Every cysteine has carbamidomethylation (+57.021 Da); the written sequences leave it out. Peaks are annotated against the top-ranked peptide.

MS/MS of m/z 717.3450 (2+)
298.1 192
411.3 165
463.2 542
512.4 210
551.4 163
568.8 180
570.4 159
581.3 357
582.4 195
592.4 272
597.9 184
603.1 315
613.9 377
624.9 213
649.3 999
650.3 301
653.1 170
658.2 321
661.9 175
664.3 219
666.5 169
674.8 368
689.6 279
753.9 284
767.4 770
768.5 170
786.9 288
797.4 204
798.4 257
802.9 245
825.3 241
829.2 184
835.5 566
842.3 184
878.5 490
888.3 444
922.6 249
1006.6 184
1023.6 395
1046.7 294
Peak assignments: 463.2 is y4, 592.4 is y5, 649.3 is y6, 835.5 is y7, 922.6 is y8, 1023.6 is y9, 568.8 is y10^2+, 298.1 is b3, 411.3 is b4, 512.4 is b5, 1006.6 is y9-NH3, 650.3 is y6 iso1
Top candidate: [Formyl]-LVGITSWGEGCAR
Confidence in the match: 0.90
Modifications: formylation on the N-terminus; Chemical formula: C61H96N18O20S; Bonds covered: 7 of 12; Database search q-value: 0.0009; Source protein: Plasma kallikrein (KLKB1, P03952); Residues: 592-604; Protein's organism: Homo sapiens; Precursor neutral mass: 1432.675 Da; Residues the ladder does not order: L1-G3, G10-R13

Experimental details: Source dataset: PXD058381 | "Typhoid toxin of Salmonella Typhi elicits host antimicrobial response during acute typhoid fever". The sample was taken from Homo sapiens. Sample conditions: material: blood plasma, immunodepleted of 14 abundant proteins. Proteins were cut into peptides with trypsin. Fragmentation: CID; instrument: LTQ Orbitrap Elite. Fragment masses are of low resolution, good to about 0.5 m/z.